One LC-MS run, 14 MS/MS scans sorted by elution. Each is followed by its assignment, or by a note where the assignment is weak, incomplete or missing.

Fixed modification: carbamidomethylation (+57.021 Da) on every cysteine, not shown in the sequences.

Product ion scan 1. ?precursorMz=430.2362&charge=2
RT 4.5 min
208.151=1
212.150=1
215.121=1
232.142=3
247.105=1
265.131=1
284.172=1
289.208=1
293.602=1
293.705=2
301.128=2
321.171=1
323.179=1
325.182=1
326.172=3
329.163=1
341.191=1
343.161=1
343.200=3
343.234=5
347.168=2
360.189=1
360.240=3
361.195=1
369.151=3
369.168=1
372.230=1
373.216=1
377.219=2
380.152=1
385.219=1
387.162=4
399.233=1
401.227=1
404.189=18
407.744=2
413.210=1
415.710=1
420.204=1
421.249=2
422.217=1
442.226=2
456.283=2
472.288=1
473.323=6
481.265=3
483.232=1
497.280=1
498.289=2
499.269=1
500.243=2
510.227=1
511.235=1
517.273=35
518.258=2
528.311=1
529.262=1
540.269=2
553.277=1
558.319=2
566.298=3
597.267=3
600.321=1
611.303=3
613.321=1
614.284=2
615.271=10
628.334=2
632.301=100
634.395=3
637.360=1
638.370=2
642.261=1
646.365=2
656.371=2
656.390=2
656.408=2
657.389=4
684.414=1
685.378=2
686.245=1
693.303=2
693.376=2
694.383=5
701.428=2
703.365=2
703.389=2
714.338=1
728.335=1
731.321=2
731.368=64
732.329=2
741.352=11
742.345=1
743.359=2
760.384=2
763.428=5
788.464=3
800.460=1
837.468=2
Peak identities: 232.14 = y2, 347.17 = y3, 404.19 = y4, 517.27 = y5, 632.30 = y6, 731.37 = y7, 343.20 = b3, 456.28 = b4, 628.33 = b6, 387.16 = y4-NH3, 499.27 = y5-H2O, 500.24 = y5-NH3, 614.28 = y6-H2O, 615.27 = y6-NH3, 714.34 = y7-NH3, 326.17 = b3-NH3, 611.30 = b6-NH3, 343.16 = int(LGDG)
Candidates:
  KVDLGDGR (high, 99%)
Molecular formula: C35H62N12O13; Mass error: +2.2 ppm; Measured neutral mass: 858.458 Da

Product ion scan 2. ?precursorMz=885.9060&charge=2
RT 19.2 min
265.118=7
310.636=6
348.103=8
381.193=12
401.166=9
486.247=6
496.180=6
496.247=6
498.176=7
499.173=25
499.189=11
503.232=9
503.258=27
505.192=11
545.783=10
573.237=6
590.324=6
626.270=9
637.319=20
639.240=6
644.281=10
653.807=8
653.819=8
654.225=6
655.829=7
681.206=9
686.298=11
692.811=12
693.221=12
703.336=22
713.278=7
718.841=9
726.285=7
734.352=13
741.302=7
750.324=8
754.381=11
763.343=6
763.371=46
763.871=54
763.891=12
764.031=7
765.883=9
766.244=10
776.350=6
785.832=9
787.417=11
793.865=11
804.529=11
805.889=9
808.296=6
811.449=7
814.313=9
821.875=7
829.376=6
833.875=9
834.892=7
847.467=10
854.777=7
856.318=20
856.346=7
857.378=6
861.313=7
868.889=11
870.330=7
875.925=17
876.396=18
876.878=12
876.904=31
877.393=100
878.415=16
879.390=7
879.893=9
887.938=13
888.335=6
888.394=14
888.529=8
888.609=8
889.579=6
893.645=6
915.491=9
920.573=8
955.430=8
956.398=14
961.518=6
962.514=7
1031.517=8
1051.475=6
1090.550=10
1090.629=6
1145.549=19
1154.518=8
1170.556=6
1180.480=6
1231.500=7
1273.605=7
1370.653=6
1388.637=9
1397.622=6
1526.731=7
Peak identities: 503.26 = y4, 703.34 = y6, 915.49 = y8, 1145.55 = y10, 637.32 = y11(2+), 763.37 = y13(2+), 498.18 = b4, 626.27 = b5, 741.30 = b6, 856.32 = b7, 686.30 = y6-NH3, 1370.65 = y12-H2O, 876.90 = precursor-H2O(2+), 877.39 = precursor-NH3(2+), 763.87 = y13(2+)+i
Candidates:
  NMHDKDDVLAEQAER (high, 99%)
Molecular formula: C71H115N23O28S; Mass error: -1.6 ppm; Measured neutral mass: 1769.797 Da

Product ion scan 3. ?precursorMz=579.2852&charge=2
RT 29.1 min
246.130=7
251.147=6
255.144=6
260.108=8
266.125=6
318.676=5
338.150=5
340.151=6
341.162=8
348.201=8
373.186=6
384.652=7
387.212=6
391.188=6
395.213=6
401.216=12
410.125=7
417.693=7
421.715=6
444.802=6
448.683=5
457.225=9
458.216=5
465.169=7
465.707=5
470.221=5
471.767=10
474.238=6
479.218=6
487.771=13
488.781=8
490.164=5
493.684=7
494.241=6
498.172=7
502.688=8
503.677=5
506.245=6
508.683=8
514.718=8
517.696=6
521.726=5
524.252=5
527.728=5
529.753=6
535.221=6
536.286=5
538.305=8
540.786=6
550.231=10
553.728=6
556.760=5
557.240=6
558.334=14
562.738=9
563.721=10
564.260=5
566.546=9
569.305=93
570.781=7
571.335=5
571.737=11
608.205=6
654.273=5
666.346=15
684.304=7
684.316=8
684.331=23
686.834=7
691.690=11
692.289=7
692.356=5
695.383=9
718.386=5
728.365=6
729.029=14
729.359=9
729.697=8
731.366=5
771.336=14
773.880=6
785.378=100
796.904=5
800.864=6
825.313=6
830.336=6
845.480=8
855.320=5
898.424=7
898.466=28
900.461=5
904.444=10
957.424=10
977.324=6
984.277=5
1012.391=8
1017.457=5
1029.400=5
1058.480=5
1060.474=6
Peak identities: 401.22 = y3, 569.31 = y5, 684.33 = y6, 785.38 = y7, 898.47 = y8, 1058.48 = y9, 529.75 = y9(2+), 260.11 = b2, 373.19 = b3, 474.24 = b4, 570.78 = precursor-NH3(2+)
Candidates:
  VCITDPAPER (high, 99%)
Molecular formula: C48H80N14O17S; Mass error: +1.0 ppm; Measured neutral mass: 1156.556 Da

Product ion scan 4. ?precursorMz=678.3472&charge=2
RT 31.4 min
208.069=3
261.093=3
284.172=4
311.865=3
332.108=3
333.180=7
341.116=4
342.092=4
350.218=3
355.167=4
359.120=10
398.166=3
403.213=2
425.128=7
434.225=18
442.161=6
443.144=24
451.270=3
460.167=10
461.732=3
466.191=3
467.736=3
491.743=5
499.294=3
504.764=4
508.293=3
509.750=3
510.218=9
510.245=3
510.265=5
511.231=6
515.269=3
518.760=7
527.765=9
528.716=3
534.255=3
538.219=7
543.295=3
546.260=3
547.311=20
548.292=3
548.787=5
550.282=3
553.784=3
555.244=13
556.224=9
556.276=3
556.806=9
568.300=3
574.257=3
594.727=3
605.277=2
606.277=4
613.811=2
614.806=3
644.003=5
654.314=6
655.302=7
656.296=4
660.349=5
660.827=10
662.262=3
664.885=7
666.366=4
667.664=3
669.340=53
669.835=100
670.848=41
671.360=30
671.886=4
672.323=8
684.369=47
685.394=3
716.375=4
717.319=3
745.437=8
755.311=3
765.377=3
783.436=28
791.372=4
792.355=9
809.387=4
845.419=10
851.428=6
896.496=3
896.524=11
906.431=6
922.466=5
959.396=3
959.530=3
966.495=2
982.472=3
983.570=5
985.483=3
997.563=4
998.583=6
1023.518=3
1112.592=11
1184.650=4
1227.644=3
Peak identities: 333.18 = y3, 434.23 = y4, 547.31 = y5, 684.37 = y6, 783.44 = y7, 896.52 = y8, 997.56 = y9, 499.29 = y9(2+), 1112.59 = y10, 556.81 = y10(2+), 1227.64 = y11, 359.12 = b3, 460.17 = b4, 672.32 = b6, 809.39 = b7, 922.47 = b8, 461.73 = b8(2+), 1023.52 = b9, 666.37 = y6-H2O, 548.29 = y10-NH3(2+), 341.12 = b3-H2O, 342.09 = b3-NH3, 442.16 = b4-H2O, 443.14 = b4-NH3, 555.24 = b5-H2O, 556.22 = b5-NH3, 654.31 = b6-H2O, 655.30 = b6-NH3, 791.37 = b7-H2O, 792.36 = b7-NH3, 669.34 = precursor-H2O(2+), 669.84 = precursor-NH3(2+), 332.11 = int(DDT), 350.22 = int(LVH), 451.27 = int(TLVH)
Candidates:
  QDDTLVHITGEK (high, 99%)
Molecular formula: C57H94N16O22; Mass error: +5.2 ppm; Measured neutral mass: 1354.680 Da

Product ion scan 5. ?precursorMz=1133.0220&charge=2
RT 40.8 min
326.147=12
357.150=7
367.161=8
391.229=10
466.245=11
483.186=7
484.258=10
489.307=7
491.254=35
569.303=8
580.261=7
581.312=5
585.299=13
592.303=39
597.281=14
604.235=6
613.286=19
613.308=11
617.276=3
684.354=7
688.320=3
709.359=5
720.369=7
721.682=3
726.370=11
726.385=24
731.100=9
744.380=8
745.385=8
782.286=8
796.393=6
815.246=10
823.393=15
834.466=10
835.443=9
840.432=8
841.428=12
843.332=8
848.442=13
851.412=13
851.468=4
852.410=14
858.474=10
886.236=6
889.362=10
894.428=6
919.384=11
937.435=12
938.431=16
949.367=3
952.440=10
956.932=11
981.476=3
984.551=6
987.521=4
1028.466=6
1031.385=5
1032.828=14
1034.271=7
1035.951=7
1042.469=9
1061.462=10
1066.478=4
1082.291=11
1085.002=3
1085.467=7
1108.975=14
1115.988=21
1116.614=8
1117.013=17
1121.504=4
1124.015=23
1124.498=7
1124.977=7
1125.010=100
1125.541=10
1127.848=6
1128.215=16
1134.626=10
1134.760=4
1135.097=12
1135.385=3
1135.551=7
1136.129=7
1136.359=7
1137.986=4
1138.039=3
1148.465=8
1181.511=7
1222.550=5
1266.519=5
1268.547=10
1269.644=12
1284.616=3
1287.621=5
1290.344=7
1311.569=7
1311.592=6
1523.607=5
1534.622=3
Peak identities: 491.25 = y4, 592.30 = y5, 720.37 = y6, 851.41 = y7, 1066.48 = y9, 1311.57 = y11, 484.26 = b4, 613.29 = b5, 726.39 = b6, 840.43 = b7, 466.25 = b4-H2O, 709.36 = b6-NH3, 823.39 = b7-NH3, 937.44 = b8-NH3, 1268.55 = b11-H2O, 585.30 = a5, 1124.02 = precursor-H2O(2+), 1124.50 = precursor-NH3(2+), 852.41 = y7+i
Candidates:
  QNQLELNNMNSQMQTTQSR (high, 98%)
Molecular formula: C88H149N31O35S2; Mass error: +0.9 ppm; Measured neutral mass: 2264.029 Da

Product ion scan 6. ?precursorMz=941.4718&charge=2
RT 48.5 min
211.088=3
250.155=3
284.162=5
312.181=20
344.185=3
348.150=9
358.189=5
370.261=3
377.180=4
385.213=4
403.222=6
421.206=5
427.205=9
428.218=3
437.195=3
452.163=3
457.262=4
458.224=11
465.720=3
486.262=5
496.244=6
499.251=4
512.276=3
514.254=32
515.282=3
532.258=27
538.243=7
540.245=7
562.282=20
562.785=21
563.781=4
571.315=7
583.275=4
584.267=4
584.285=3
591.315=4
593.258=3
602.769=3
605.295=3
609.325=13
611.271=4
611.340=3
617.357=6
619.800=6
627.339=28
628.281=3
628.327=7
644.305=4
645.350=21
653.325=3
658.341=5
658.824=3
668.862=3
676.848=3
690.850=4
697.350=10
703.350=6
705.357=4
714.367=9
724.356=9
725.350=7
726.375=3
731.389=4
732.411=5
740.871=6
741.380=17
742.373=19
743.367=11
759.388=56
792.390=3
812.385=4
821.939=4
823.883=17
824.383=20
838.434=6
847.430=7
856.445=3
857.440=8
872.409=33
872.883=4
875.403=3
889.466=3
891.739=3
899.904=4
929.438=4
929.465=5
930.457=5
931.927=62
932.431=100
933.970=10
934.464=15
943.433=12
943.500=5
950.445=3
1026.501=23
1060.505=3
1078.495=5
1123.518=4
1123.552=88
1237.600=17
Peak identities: 312.18 = y2, 427.21 = y3, 703.35 = y5, 929.44 = y7, 1026.50 = y8, 1123.55 = y9, 562.28 = y9(2+), 1237.60 = y10, 847.43 = y14(2+), 403.22 = b4, 532.26 = b5, 645.35 = b6, 759.39 = b7, 856.45 = b8, 284.16 = b3-H2O, 385.21 = b4-H2O, 514.25 = b5-H2O, 627.34 = b6-H2O, 741.38 = b7-H2O, 742.37 = b7-NH3, 838.43 = b8-H2O, 731.39 = a7, 421.21 = int(PPPE), 457.26 = int(LTEL), 458.22 = int(TELN), 584.27 = int(PPPEY), 562.79 = y9(2+)+i
Candidates:
  STLTELNPPPEYIDHR (high, 99%)
Molecular formula: C83H128N22O28; Mass error: +1.2 ppm; Measured neutral mass: 1880.929 Da

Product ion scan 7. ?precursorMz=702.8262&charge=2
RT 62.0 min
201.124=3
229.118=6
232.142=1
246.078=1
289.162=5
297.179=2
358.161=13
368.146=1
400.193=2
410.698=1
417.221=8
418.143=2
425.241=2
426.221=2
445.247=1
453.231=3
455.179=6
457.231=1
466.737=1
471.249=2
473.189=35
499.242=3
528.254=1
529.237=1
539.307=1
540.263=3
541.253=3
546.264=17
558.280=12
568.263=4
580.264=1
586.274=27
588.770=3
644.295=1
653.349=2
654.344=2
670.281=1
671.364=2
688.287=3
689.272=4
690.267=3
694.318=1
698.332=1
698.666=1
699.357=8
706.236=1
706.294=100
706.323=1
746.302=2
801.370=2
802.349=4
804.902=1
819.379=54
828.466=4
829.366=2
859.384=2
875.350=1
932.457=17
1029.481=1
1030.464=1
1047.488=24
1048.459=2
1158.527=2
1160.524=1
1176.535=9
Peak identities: 232.14 = y2, 289.16 = y3, 417.22 = y4, 546.26 = y5, 706.29 = y6, 819.38 = y7, 1047.49 = y9, 1176.54 = y10, 588.77 = y10(2+), 229.12 = b2, 358.16 = b3, 586.27 = b5, 699.36 = b6, 859.38 = b7, 400.19 = y4-NH3, 528.25 = y5-H2O, 529.24 = y5-NH3, 688.29 = y6-H2O, 689.27 = y6-NH3, 801.37 = y7-H2O, 802.35 = y7-NH3, 1029.48 = y9-H2O, 1030.46 = y9-NH3, 1158.53 = y10-H2O, 568.26 = b5-H2O, 201.12 = a2, 558.28 = a5, 671.36 = a6, 694.32 = precursor-NH3(2+), 418.14 = int(CEQ), 471.25 = int(LEEV)
Candidates:
  DLEEVLCEQGGR (medium, 75%)
  another sequence or form (very low, 25%)
Measured neutral mass: 1403.638 Da

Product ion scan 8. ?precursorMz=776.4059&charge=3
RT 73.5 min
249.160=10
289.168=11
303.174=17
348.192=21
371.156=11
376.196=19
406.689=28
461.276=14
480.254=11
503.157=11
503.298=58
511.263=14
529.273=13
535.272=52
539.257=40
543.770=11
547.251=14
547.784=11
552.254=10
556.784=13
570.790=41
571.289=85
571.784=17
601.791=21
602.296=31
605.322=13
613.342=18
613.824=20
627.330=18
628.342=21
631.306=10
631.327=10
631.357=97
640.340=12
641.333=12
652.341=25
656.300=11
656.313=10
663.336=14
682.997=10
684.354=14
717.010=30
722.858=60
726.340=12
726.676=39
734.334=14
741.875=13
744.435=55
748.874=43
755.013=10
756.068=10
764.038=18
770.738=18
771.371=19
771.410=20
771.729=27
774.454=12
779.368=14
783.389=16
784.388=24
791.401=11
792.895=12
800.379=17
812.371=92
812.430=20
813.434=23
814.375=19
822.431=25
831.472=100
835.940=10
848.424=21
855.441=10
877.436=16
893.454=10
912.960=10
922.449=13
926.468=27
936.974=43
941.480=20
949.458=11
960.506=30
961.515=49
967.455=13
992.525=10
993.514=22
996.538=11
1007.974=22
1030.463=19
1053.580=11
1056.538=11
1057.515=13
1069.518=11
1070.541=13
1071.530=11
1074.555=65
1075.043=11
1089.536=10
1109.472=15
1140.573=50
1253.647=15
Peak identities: 303.17 = y2, 503.30 = y4, 631.36 = y5, 744.44 = y6, 831.47 = y7, 960.51 = y8, 1074.56 = y9, 602.30 = b5, 812.43 = b7, 941.48 = b8, 1069.52 = b9, 535.27 = b9(2+), 1140.57 = b10, 570.79 = b10(2+), 1253.65 = b11, 627.33 = b11(2+), 684.35 = b12(2+), 748.87 = b13(2+), 912.96 = b16(2+), 613.34 = y5-H2O, 1056.54 = y9-H2O, 1057.52 = y9-NH3, 529.27 = y9-NH3(2+), 783.39 = b14-H2O(2+), 770.74 = precursor-NH3(3+)
Candidates:
  TYIHSPIEQAINESLQTVQR (high, 99%)
Molecular formula: C101H163N29O34; Mass error: +1.8 ppm; Measured neutral mass: 2326.196 Da

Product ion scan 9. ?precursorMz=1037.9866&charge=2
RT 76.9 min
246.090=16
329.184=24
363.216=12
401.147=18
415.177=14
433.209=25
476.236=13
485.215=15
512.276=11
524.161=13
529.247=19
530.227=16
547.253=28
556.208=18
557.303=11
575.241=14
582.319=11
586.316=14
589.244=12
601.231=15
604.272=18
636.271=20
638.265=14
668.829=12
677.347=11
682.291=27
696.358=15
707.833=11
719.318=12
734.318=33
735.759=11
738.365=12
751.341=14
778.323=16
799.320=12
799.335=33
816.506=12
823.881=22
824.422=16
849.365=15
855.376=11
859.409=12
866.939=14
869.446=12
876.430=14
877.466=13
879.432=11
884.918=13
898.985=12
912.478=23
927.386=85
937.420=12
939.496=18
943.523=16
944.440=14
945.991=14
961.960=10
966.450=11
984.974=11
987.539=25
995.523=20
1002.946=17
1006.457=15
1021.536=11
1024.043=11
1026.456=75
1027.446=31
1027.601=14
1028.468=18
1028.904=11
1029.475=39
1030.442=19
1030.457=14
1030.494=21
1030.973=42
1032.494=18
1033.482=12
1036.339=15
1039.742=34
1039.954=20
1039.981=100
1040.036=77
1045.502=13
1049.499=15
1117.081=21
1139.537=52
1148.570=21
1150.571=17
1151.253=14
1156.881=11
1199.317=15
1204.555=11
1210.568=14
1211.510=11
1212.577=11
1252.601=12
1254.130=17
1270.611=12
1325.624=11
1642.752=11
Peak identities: 476.24 = y4, 636.27 = y5, 799.34 = y6, 927.39 = y7, 1026.46 = y8, 1139.54 = y9, 1210.57 = y10, 1642.75 = y14, 433.21 = b4, 547.25 = b5, 604.27 = b6, 751.34 = b7, 1049.50 = b10, 1148.57 = b11, 329.18 = y3-H2O, 529.25 = b5-H2O, 530.23 = b5-NH3, 734.32 = b7-NH3, 1032.49 = b10-NH3, 1029.48 = precursor-NH3(2+)
Candidates:
  TSMLNGFNALVQYCEEAK (high, 99%)
Molecular formula: C89H139N23O30S2; Mass error: +4.2 ppm; Measured neutral mass: 2073.959 Da

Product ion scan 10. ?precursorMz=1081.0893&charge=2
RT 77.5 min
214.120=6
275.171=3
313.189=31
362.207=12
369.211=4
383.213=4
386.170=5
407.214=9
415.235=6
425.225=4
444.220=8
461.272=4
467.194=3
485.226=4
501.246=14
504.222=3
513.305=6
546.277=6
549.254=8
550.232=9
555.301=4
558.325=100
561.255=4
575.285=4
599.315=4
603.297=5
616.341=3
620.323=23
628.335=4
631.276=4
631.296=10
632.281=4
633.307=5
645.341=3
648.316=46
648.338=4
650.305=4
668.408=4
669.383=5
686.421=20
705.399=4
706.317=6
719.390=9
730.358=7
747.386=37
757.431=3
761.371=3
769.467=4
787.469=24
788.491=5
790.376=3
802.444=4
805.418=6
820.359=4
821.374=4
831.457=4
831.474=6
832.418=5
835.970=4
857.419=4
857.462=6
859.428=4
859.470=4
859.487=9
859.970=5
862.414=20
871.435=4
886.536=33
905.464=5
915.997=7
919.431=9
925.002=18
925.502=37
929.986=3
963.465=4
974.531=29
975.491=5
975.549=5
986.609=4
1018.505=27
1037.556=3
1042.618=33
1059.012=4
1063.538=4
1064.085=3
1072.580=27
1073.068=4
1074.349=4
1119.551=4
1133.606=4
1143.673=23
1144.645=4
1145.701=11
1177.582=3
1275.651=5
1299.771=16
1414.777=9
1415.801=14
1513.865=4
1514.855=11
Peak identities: 275.17 = y3, 362.21 = y4, 461.27 = y5, 558.33 = y6, 686.42 = y7, 787.47 = y8, 886.54 = y9, 1042.62 = y11, 1143.67 = y12, 1299.77 = y14, 1414.78 = y15, 1513.87 = y16, 757.43 = y16(2+), 859.47 = y18(2+), 925.00 = y19(2+), 974.53 = y20(2+), 214.12 = b2, 313.19 = b3, 444.22 = b4, 501.25 = b5, 648.32 = b6, 747.39 = b7, 862.41 = b8, 919.43 = b9, 1018.51 = b10, 1119.55 = b11, 1275.65 = b13, 802.44 = b16(2+), 668.41 = y7-H2O, 669.38 = y7-NH3, 769.47 = y8-H2O, 513.31 = y11-NH3(2+), 916.00 = y19-H2O(2+), 631.30 = b6-NH3, 730.36 = b7-NH3, 620.32 = a6, 719.39 = a7, 1072.58 = precursor-NH3(2+), 859.97 = y18(2+)+i, 925.50 = y19(2+)+i
Candidates:
  NVVMGFVDGVTGVVTKPVSGAK (high, 99%)
Molecular formula: C96H161N25O29S; Mass error: +1.3 ppm; Measured neutral mass: 2160.164 Da

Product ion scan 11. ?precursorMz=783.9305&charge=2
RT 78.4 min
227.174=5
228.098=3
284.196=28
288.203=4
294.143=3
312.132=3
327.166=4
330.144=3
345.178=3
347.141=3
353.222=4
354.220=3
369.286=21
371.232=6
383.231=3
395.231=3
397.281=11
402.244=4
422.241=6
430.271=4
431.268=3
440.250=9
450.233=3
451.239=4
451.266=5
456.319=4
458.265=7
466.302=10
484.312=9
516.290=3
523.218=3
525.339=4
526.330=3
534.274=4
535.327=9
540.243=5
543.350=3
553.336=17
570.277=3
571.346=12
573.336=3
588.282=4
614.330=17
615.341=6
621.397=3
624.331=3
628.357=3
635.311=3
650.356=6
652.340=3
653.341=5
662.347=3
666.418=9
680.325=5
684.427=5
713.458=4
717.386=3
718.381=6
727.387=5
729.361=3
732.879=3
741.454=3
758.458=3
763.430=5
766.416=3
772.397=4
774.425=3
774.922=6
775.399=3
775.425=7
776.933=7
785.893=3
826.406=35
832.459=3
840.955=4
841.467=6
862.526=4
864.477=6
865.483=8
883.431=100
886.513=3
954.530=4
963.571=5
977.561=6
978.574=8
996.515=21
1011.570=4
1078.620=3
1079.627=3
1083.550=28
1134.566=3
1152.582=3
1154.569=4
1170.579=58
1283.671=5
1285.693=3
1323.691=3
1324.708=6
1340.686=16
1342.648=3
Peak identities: 288.20 = y2, 451.27 = y3, 614.33 = y4, 729.36 = y5, 826.41 = y6, 883.43 = y7, 996.52 = y8, 1083.55 = y9, 1170.58 = y10, 1283.67 = y11, 1340.69 = y12, 727.39 = y13(2+), 227.17 = b2, 284.20 = b3, 397.28 = b4, 484.31 = b5, 571.35 = b6, 684.43 = b7, 741.45 = b8, 718.38 = y13-H2O(2+), 466.30 = b5-H2O, 553.34 = b6-H2O, 666.42 = b7-H2O, 369.29 = a4, 456.32 = a5, 543.35 = a6, 713.46 = a8, 774.92 = precursor-H2O(2+), 775.43 = precursor-NH3(2+), 345.18 = int(GISS), 371.23 = int(IGIS)
Candidates:
  LIGISSIGPDYYLR (high, 99%)
Molecular formula: C73H115N17O21; Mass error: +0.7 ppm; Measured neutral mass: 1565.846 Da

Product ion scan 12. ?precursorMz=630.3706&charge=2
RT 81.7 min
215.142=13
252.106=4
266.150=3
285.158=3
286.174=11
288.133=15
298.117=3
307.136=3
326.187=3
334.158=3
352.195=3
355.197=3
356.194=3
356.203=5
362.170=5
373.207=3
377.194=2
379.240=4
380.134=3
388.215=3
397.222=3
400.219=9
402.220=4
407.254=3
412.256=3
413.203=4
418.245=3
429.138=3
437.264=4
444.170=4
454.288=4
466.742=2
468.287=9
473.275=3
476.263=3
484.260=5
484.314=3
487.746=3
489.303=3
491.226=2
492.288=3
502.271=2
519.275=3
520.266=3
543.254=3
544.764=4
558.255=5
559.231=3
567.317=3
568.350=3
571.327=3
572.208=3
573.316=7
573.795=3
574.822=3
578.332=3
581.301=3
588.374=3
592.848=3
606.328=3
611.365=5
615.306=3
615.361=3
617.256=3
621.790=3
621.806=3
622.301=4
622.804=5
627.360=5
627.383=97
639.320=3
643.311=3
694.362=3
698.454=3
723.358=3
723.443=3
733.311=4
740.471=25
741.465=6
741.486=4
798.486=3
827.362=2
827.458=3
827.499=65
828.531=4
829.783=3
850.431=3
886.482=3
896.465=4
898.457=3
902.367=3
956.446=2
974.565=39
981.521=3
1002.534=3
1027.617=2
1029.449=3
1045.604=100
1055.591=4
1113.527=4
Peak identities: 627.38 = y5, 740.47 = y6, 827.50 = y7, 974.57 = y8, 1045.60 = y9, 215.14 = b2, 286.17 = b3, 520.27 = b5, 400.22 = y3-NH3, 723.44 = y6-NH3, 571.33 = y10-NH3(2+), 502.27 = b5-H2O, 615.36 = b6-H2O
Candidates:
  TIAFSLPILER (high, 98%)
Molecular formula: C59H98N14O16; Mass error: -1.5 ppm; Measured neutral mass: 1258.727 Da

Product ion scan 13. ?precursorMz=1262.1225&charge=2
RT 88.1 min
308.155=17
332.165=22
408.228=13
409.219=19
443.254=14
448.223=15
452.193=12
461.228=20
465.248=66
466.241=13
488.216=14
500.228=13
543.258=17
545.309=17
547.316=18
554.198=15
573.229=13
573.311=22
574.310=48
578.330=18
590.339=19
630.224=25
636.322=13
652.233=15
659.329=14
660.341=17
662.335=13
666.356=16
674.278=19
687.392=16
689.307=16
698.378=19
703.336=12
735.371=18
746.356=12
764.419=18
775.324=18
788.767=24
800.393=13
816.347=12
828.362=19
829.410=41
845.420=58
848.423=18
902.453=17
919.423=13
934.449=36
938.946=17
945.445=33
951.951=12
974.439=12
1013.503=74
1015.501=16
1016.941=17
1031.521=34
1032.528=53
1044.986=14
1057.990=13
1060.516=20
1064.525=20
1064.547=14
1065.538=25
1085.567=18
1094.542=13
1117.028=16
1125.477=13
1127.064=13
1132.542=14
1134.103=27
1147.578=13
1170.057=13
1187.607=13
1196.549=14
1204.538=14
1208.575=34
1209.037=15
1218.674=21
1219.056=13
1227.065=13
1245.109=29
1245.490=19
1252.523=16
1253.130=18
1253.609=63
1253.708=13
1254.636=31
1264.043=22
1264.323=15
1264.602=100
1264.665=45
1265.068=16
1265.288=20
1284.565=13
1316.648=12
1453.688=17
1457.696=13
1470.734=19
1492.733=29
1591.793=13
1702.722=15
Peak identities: 408.23 = y3, 465.25 = y4, 578.33 = y5, 764.42 = y6, 1064.53 = y9, 1208.58 = y11, 1492.73 = y14, 1591.79 = y15, 1032.53 = y20(2+), 332.17 = b3, 573.31 = b5, 660.34 = b6, 845.42 = b8, 1031.52 = b10, 1187.61 = b12, 448.22 = y4-NH3, 1013.50 = b10-H2O, 545.31 = a5, 1253.13 = precursor-H2O(2+), 1253.61 = precursor-NH3(2+)
Candidates:
  MVTQLSNASVGVQGSGWGWLGFNK (high, 99%)
Molecular formula: C113H171N31O33S; Mass error: -2.8 ppm; Measured neutral mass: 2522.230 Da

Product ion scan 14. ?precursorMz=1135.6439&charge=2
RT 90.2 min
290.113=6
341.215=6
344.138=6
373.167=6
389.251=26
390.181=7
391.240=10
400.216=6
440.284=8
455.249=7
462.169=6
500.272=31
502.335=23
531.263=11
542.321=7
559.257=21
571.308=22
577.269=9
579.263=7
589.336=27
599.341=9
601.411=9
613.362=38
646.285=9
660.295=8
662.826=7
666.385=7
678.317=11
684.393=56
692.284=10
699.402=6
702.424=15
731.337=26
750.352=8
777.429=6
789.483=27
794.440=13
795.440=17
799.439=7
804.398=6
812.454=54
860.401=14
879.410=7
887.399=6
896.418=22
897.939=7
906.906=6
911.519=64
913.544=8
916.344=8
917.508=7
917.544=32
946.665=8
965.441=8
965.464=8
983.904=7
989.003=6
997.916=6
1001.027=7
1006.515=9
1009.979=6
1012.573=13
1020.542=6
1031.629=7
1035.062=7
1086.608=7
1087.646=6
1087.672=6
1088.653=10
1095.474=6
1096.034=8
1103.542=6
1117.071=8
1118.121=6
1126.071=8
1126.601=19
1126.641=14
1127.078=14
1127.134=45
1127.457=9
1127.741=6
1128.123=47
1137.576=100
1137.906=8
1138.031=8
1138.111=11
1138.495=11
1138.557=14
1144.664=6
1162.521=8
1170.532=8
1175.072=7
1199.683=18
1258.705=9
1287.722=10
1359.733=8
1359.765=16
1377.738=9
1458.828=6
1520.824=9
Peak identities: 389.25 = y3, 502.34 = y4, 601.41 = y5, 789.48 = y7, 917.54 = y8, 1087.65 = y10, 1144.66 = y11, 1258.71 = y12, 1359.77 = y13, 1458.83 = y14, 500.27 = b5, 613.36 = b6, 684.39 = b7, 812.45 = b8, 911.52 = b9, 1012.57 = b10, 1126.60 = b11, 1035.06 = y20-NH3(2+), 666.39 = b7-H2O, 794.44 = b8-H2O, 1126.64 = precursor-H2O(2+), 1127.13 = precursor-NH3(2+), 400.22 = int(AQVT)
Candidates:
  ALSEVLAQVTNGGIQSTVLLTR (high, 99%)
Molecular formula: C98H172N28O33; Mass error: +4.0 ppm; Measured neutral mass: 2269.273 Da

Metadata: Organism(s): Adineta vaga. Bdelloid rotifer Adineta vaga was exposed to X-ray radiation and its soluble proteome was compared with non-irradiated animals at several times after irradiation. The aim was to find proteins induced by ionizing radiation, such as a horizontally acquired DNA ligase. Experimental condition: material: whole animal soluble protein extract. For digestion, trypsin was used. MS/MS acquired on timsTOF Pro.